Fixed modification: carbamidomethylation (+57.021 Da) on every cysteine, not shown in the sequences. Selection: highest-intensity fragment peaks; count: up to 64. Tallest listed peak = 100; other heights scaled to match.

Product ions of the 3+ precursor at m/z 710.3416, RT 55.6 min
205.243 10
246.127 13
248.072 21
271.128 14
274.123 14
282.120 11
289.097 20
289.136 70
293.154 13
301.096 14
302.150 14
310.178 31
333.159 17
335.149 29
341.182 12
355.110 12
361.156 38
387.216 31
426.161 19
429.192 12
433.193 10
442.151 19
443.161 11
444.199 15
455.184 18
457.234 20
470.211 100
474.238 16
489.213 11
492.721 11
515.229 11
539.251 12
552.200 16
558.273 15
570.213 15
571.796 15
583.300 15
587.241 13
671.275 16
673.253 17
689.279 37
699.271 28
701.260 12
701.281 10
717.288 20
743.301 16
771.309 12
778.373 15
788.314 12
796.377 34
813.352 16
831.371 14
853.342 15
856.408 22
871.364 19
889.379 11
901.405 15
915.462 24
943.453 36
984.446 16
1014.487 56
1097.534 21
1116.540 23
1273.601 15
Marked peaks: 310.178 is y2+, 470.211 is y3+, 583.300 is y4+, 856.408 is y6+, 796.377 is b7+, 943.453 is b8+, 1014.487 is b9+, 558.273 is b10++, 1273.601 is b12+, 293.154 is y2-NH3+, 778.373 is b7-H2O+, 1097.534 is b10-H2O+, 901.405 is b16-H2O++, 915.462 is a8+, 282.120 is internal-HGS, 361.156 is internal-SCL, 426.161 is internal-QCH, 429.192 is internal-HGSF, 442.151 is internal-CHGS, 474.238 is internal-SCLI
Best candidate: IIQCHGSFATASCLICKY
P(correct): 0.90
Elemental formula: C92H145N25O27S3; Observed mass: 2128.003 Da; Peptide ends: one end was not made by the enzyme

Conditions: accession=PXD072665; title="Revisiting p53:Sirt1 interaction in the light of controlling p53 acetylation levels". The origin of the sample is Homo sapiens. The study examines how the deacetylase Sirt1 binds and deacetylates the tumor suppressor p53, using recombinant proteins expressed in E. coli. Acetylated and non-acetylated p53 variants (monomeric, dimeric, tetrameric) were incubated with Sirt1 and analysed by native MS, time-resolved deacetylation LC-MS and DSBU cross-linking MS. Recorded for this sample: material: recombinant Sirt1; treatment: DSBU cross-linking; extract: AspN and trypsin digest. Proteins were proteolysed with trypsin.